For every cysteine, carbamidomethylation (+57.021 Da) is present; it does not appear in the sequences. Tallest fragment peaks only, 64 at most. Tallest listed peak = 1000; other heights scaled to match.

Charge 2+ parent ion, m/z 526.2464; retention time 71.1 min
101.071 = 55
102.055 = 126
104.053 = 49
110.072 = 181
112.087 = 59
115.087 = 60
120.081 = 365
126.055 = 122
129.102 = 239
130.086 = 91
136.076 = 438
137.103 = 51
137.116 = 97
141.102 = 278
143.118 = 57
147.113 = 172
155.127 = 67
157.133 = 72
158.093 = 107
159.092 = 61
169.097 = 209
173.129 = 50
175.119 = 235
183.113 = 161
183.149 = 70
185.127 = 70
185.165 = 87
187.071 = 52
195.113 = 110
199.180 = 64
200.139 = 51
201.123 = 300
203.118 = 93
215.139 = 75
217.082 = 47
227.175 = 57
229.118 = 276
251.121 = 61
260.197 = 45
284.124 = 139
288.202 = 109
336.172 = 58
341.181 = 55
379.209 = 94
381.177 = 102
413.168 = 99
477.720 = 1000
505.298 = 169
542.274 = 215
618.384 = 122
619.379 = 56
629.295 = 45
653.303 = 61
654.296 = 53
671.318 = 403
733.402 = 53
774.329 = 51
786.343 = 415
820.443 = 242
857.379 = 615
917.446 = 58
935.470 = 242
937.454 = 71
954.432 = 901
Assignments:
immonium E	102.055
immonium R-NH3	112.087
immonium F	120.081
immonium Y	136.076
int PA-CO	141.102
y1-NH3+	158.093
int PA	169.097
y1+	175.119
int AD	187.071
b2+	195.113
int PAD	284.124
y3+	379.209
b4+	381.177
int PADE	413.168
y8++	477.720
y4+	542.274
y5-H2O+	653.303
y5+	671.318
y6+	786.343
y7+	857.379
y8+	954.432
Possible peptides: {"PPADEYFGR": "confident, 99%"}
Mods: none; Molecular formula: C48H66N12O15; Calculated mass: 1050.4771 Da; Cleavages seen: 7 of 8; Observed mass: 1050.478 Da; Order not shown by the fragments: F7-G8

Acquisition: Sampled organism(s): Homo sapiens. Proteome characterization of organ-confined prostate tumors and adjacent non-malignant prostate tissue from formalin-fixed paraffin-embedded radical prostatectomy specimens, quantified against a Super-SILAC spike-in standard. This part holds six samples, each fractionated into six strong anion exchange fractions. The sample: material: prostate tissue, FFPE radical prostatectomy; method: Super-SILAC spike-in standard, Q Exactive; extract: whole cell protein extract, FASP digest, SAX fractionation. Precursor fragmentation: HCD.